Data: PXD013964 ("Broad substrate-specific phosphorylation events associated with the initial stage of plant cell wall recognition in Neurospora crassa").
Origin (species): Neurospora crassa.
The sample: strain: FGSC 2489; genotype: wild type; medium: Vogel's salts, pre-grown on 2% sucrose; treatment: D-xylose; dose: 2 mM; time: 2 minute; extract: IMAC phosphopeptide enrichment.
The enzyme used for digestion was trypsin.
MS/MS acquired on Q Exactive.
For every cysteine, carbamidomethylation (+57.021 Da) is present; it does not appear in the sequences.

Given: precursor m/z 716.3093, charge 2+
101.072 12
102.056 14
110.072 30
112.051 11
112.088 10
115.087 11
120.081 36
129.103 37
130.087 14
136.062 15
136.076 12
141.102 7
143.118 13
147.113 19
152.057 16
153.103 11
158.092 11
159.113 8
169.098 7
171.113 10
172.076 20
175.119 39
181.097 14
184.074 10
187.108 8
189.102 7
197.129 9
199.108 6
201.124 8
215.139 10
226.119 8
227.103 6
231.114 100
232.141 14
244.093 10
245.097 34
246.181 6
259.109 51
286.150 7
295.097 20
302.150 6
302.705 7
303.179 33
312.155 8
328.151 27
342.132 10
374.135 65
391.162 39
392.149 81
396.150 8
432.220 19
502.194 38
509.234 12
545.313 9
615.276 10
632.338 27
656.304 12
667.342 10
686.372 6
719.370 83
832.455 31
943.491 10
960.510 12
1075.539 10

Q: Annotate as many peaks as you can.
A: 175.119 -> y1 +R, 232.141 -> y2 +G, 303.179 -> y3 +A, 432.220 -> y4 +E, 545.313 -> y5 +L, 632.338 -> y6 +S, 719.370 -> y7 +S, 832.455 -> y8 +L, 960.510 -> y9 +Q, 1075.539 -> y10 +D, 158.092 -> y1-NH3, 286.150 -> y3-NH3, 943.491 -> y9-NH3, 259.109 -> b2-H3PO4, 374.135 -> b3-H3PO4, 502.194 -> b4-H3PO4, 615.276 -> b5-H3PO4, 391.162 -> FDQ internal, 101.072 -> Q immonium, 102.056 -> E immonium, 112.088 -> R-NH3 immonium, 120.081 -> F immonium

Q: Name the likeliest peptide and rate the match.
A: [+42.0106]-S[+79.9663]FDQLSSLEAGR (almost certain)

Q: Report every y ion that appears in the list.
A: y1, y2, y3, y4, y5, y6, y7, y8, y9 and y10.

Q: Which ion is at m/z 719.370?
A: Peak m/z 719.370 -> y7: the last 7 residues (SSLEAGR), charge 1+.

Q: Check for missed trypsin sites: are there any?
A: Missed sites: 0.

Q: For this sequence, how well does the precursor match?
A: The calculated m/z equals 716.3112; accordingly, the error equals -2.7 ppm.